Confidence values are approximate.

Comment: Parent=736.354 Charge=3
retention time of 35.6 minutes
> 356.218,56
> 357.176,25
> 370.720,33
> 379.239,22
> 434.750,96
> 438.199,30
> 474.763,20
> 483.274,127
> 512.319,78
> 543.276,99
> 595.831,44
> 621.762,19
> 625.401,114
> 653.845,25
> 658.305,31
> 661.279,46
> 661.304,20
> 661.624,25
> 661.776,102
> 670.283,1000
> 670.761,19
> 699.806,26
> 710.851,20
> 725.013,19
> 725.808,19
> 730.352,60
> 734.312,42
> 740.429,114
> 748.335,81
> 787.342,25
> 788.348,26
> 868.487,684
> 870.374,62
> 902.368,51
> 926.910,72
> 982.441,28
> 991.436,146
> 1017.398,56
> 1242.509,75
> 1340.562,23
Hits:
#1 RLLELDQPPQDDEDPDSPK	almost certain
PTMs: none
Elemental formula: C93H147N25O37
Calculated monoisotopic mass: 2206.0390 Da
Intensity explained: 85%
Bond coverage: 11 of 18
From protein: Cathelicidin-1 (CATHL1, P22226)
Location: 56-74
Protein's organism: Bos taurus
Neutral mass: 2206.040 Da
Marked peaks: y12(2+) (670.283), b7 (868.487), b8(2+) (483.274), b6 (740.429), b5 (625.401), y12-NH3(2+) (661.776), y5 (543.276), b7(2+) (434.750), b4 (512.319), y11 (1242.509), prec-H2O(3+) (730.352), y9 (1017.398), internal LLE (356.218), y8 (902.368), y12-H2O(2+) (661.279), b10(2+) (595.831), y13(2+) (734.312), b6(2+) (370.720), y6 (658.305), internal DQPP (438.199), b17(2+) (982.441), y7 (787.342), internal LDQ (357.176), b12(2+) (710.851), b8-NH3(2+) (474.763), y11(2+) (621.762), y13-NH3(2+) (725.808)

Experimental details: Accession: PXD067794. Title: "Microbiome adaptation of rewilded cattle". This one is from Bos taurus. Digestion was done with trypsin. Mass spectrometer used: timsTOF Pro.